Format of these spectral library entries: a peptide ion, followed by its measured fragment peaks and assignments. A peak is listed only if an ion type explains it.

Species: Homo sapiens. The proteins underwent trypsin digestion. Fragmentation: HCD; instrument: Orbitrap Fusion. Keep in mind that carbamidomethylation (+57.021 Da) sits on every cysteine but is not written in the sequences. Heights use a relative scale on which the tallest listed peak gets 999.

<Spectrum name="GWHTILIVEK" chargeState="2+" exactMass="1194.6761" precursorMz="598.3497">
<productMz>84.045 84.082 86.097 102.056 110.072 129.103 130.087 147.113 201.124 215.139 216.116 229.119 239.116 258.146 276.157 363.158 375.227 381.168 467.793 476.798 482.216 488.313 577.292 589.343 595.301 708.387 714.481 815.531 821.469 952.593</productMz>
<relInt>104 207 999 131 470 340 136 312 58 77 95 78 93 165 154 64 112 169 296 310 74 59 62 57 55 147 97 249 96 79</relInt>
<assignment>"E-H2O immonium" "K-NH3 immonium" "L/I immonium" "E immonium" "H immonium" "y1-H2O" "y1-NH3" "y1" "int. VE-CO" "int. TI" "a2" "int. VE" "int. HT" "y2-H2O" "y2" "b3-H2O" "y3" "b3" "y8-H2O^2" "y8^2" "b4" "y4" "b5-H2O" "parent-H2O^2" "b5" "b6" "y6" "y7" "b7" "y8"</assignment>
</Spectrum>
Reliability: firm, 99%

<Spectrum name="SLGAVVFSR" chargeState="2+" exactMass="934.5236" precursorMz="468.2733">
<productMz>72.082 86.097 120.081 143.118 171.113 173.129 175.119 201.124 228.135 258.146 301.187 327.204 329.185 409.221 459.267 508.290 607.358 678.399 735.417</productMz>
<relInt>999 440 123 45 25 704 154 171 45 102 23 20 54 68 19 140 147 66 616</relInt>
<assignment>"V immonium" "L/I immonium" "F immonium" "int. LG-CO" "int. LG" "a2" "y1" "b2" "int. GAV" "b3" "a4" "int. GAVV" "b4" "y3" "parent-H2O^2" "y4" "y5" "y6" "y7"</assignment>
</Spectrum>
Reliability: firm, 98%

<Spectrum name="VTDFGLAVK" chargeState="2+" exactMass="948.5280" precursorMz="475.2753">
<productMz>72.082 74.061 84.082 86.097 88.040 120.081 129.103 130.087 143.118 147.113 157.134 171.113 173.129 183.113 185.129 201.124 217.082 242.152 246.182 298.142 316.153 317.220 320.125 389.218 430.306 433.212 487.326 634.395 749.422 850.469</productMz>
<relInt>999 81 79 651 32 133 141 43 31 108 22 23 341 46 20 175 39 35 69 37 23 94 52 22 23 34 87 160 289 212</relInt>
<assignment>"V immonium" "T immonium" "K-NH3 immonium" "L/I immonium" "D immonium" "F immonium" "y1-H2O" "y1-NH3" "int. GL-CO" "y1" "int. LA-CO" "int. GL" "a2" "b2-H2O" "int. LA" "b2" "int. TD" "int. GLA" "y2" "b3-H2O" "b3" "y3" "int. DFG" "int. FGLA" "y4" "int. DFGL" "y5" "y6" "y7" "y8"</assignment>
</Spectrum>
Reliability: firm, 99%